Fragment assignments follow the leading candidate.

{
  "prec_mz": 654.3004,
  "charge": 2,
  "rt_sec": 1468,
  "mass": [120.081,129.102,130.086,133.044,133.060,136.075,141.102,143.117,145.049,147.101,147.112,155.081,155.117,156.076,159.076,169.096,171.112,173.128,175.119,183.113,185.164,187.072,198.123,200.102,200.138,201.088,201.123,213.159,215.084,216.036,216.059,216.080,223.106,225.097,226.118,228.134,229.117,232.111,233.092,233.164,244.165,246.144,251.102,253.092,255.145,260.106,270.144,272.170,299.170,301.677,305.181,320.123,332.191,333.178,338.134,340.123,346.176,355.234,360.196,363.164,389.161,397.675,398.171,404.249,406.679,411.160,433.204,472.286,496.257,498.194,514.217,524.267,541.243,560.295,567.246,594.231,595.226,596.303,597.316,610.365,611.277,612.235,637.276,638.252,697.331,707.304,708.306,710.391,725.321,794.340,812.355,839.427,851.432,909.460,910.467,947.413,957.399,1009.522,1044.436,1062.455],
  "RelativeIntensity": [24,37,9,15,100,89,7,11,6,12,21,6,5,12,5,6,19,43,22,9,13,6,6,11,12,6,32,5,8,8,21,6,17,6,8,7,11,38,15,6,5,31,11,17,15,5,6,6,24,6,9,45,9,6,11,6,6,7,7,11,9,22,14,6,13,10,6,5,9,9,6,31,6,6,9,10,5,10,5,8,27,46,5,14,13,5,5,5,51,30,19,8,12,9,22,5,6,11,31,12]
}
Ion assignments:
133.060 y1 +N
246.144 y2 +L
333.178 y3 +S
253.092 b2 +HD
340.123 b3 +S
411.160 b4 +A
498.194 b5 +S
612.235 b6 +N
725.321 b7 +I
363.164 b7^2
812.355 b8 +S
406.679 b8^2
1062.455 b10 +YS
228.134 y2-H2O
229.117 y2-NH3
594.231 b6-H2O
707.304 b7-H2O
794.340 b8-H2O
397.675 b8-H2O^2
398.171 b8-NH3^2
957.399 b9-H2O
1044.436 b10-H2O
225.097 a2
320.123 internal SYS-H2O
338.134 internal SYS
136.075 immonium Y
Rank 1: HDSASNISYSLN
Confidence in the match: very strong, 99%
Modifications: none
Elemental formula: C54H82N16O22
Calculated mass: 1306.5790 Da
Bond coverage: 10 of 11
Cleavage: one end was not made by the enzyme
Order not shown by the fragments: H1-D2

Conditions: Protease: trypsin. Acquisition: HCD on Q Exactive HF.